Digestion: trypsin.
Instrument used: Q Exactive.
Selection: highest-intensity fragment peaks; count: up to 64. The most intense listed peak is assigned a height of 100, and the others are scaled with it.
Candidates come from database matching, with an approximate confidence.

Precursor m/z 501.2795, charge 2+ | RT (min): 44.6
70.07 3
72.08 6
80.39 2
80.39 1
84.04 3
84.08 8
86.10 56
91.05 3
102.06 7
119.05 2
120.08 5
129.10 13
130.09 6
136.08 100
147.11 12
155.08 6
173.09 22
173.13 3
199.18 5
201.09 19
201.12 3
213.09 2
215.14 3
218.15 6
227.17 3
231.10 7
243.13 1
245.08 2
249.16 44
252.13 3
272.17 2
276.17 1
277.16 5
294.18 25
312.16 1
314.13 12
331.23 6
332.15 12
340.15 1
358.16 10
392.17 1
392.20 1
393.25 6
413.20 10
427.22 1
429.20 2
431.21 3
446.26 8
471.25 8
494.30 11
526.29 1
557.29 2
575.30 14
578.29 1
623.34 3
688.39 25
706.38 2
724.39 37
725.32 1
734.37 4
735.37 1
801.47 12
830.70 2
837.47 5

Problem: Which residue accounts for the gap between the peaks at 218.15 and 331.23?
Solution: Taking the difference yields 113.08, in agreement with leucine or isoleucine (L/I), residue mass 113.08.

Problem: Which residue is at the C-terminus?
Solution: The residue is lysine (K).

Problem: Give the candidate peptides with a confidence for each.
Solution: AEIIEDLAK, probability 0.99

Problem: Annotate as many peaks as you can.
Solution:
m/z 147.11: y1
m/z 218.15: y2
m/z 331.23: y3
m/z 446.26: y4
m/z 575.30: y5
m/z 688.39: y6
m/z 801.47: y7
m/z 201.09: b2
m/z 129.10: y1-H2O
m/z 130.09: y1-NH3
m/z 201.12: y2-NH3
m/z 557.29: y5-H2O
m/z 173.09: a2
m/z 340.15: internal IED-H2O
m/z 358.16: internal IED
m/z 429.20: internal EDLA
m/z 471.25: internal IIED
m/z 84.04: imm. E-H2O
m/z 84.08: imm. K-NH3
m/z 86.10: imm. L/I
m/z 102.06: imm. E
Probably co-isolated: YLTETVFK (2+, m/z 500.77): b2 277.16, y2 294.18, y3 393.25, y4 494.30, y5 623.34, y6 724.39, y7 837.47